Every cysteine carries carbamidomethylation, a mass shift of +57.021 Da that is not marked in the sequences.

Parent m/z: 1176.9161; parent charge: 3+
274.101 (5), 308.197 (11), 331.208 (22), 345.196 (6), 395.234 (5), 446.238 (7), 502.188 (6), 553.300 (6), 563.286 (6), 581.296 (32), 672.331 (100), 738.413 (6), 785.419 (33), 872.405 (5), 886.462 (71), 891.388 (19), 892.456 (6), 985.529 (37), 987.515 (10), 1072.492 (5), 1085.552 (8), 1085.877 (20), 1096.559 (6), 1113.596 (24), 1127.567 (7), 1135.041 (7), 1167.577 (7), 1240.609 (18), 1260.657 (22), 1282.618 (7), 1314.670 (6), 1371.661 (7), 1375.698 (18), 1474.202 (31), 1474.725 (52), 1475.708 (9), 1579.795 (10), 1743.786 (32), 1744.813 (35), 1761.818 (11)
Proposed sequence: GESPPLPLDN(deam)LGKEFTAGAEEDFQVTLPEDVGR (confidence 45%); else GESPPLPLDNLGKEFTAGAEEDFQVTLPEDVGR isolated at M+1 (confidence 45%)
Organism: Homo sapiens
Precursor neutral mass: 3527.726 Da
Labelled peaks, assuming the first:
274.101 5 b3
308.197 11 int. PPL
331.208 22 y3
345.196 6 ?
395.234 5 int. SPPL
446.238 7 y4
502.188 6 ?
553.300 6 a6
563.286 6 b6-H2O
581.296 32 b6
672.331 100 y6
738.413 6 ?
785.419 33 y7
872.405 5 y16-H2O^2+
886.462 71 y8
891.388 19 ?
892.456 6 ?
985.529 37 y9
987.515 10 ?
1072.492 5 ?
1085.552 8 ?
1085.877 20 y30^3+
1096.559 6 y10-NH3
1113.596 24 y10
1127.567 7 ?
1135.041 7 b22^2+
1167.577 7 ?
1240.609 18 ?
1260.657 22 y11
1282.618 7 ?
1314.670 6 ?
1371.661 7 ?
1375.698 18 y12
1474.202 31 ?
1474.725 52 y27^2+
1475.708 9 ?
1579.795 10 y29^2+
1743.786 32 y16-H2O
1744.813 35 y16-NH3
1761.818 11 y16

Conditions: Organism: Homo sapiens. Peptides were generated by digestion with trypsin. Acquired with HCD fragmentation.